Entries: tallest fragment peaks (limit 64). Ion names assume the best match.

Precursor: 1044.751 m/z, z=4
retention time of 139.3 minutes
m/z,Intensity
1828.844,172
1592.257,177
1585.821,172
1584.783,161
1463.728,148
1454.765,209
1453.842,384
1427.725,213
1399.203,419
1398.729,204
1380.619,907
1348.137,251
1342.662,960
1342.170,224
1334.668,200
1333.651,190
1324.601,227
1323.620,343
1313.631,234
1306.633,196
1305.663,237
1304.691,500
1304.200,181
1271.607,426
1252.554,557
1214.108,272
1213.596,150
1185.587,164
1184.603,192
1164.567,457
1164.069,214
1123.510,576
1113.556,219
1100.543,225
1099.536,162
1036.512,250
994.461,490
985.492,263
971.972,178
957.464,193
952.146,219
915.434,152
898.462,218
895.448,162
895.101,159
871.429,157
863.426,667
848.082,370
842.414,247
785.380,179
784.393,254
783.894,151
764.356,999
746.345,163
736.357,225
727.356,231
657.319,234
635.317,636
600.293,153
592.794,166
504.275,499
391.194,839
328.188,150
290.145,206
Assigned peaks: 764.356 -> y6 | 1380.619 -> y12 | 391.194 -> y3 | 863.426 -> y7 | 635.317 -> y5 | 1123.510 -> y9 | 1252.554 -> y10 | 504.275 -> y4 | 994.461 -> y8 | 1164.567 -> b20²⁺ 13C | 1214.108 -> b21²⁺ 13C | 985.492 -> b8 | 784.393 -> b14-NH3²⁺ | 657.319 -> b11²⁺ | 1313.631 -> b11 | 727.356 -> b13-H2O²⁺ | 736.357 -> b13²⁺ | 1342.170 -> b24²⁺ | 1113.556 -> b9 | 898.462 -> b7 | 1164.069 -> b20²⁺ | 290.145 -> y2 | 1306.633 -> b23²⁺ | 1184.603 -> b10 | 1333.651 -> b24-NH3²⁺ | 785.380 -> b6 | 1828.844 -> b16 | 592.794 -> b10²⁺ | 746.345 -> y6-H2O | 1584.783 -> b14 | 895.101 -> b24³⁺ | 871.429 -> b23³⁺ | 783.894 -> b14-H2O²⁺ | 1213.596 -> b21²⁺
Candidates:
  ERLQEELSQAEGTIDELKEQVDAALGAEEMVEMLTDR: 0.99
Modifications: none
Calculated mass: 4174.9886 Da
Explained intensity: 59%
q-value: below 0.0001
Observed mass: 4174.975 Da
Order not fixed by the main ion series: E1-E6, G12-T13, D15-E16, L17-Q20, D22-A23, G26-A27, D36-R37

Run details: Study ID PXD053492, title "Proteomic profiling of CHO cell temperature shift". Organism(s): Cricetulus griseus. Sample details: strain: CHO-K1 (monoclonal antibody producing); material: cells; medium: SFM-II; treatment: 37 °C (no shift). The proteins underwent trypsin digestion. Instrument: Orbitrap Eclipse (fragmentation by HCD).